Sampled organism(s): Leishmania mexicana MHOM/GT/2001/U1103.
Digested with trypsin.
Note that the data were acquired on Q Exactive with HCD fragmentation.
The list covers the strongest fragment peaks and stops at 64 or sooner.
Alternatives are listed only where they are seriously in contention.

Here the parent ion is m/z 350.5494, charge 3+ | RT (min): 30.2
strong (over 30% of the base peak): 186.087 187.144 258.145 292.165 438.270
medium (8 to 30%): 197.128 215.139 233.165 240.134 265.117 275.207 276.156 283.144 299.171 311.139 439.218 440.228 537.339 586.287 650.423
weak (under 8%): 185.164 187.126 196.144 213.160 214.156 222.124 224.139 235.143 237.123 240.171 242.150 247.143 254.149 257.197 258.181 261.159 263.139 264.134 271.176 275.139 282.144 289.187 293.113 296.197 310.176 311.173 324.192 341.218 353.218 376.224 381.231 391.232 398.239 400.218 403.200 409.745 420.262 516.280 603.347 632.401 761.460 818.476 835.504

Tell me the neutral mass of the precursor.
The m/z less the proton mass (1.00728), all multiplied by 3, is 1048.626 Da.

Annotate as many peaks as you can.
y2 = 275.207, y3 = 438.270, y4 = 537.339, y5 = 650.423, y7 = 835.504, b2 = 215.139, b4 = 400.218, y2-H2O = 257.197, y2-NH3 = 258.181, y3-H2O = 420.262, y6-NH3 = 761.460, y6-NH3++ = 381.231, y7-NH3 = 818.476, y7-NH3++ = 409.745, b2-H2O = 197.128, b3-H2O = 254.149, a2 = 187.144, int LV-CO = 185.164, int GQ = 186.087, int LV = 213.160, int QL-CO = 214.156, int VY-CO = 235.143, int QL = 242.150, int VY = 263.139, int YK = 292.165, int LGQ = 299.171, int QLV = 341.218, int LVY = 376.224, int VYK = 391.232, int GQLV = 398.239

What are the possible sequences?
{"TLGQLVYKK": "confident"}

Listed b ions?
b2 and b4.

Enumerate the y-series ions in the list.
y2, y3, y4, y5 and y7.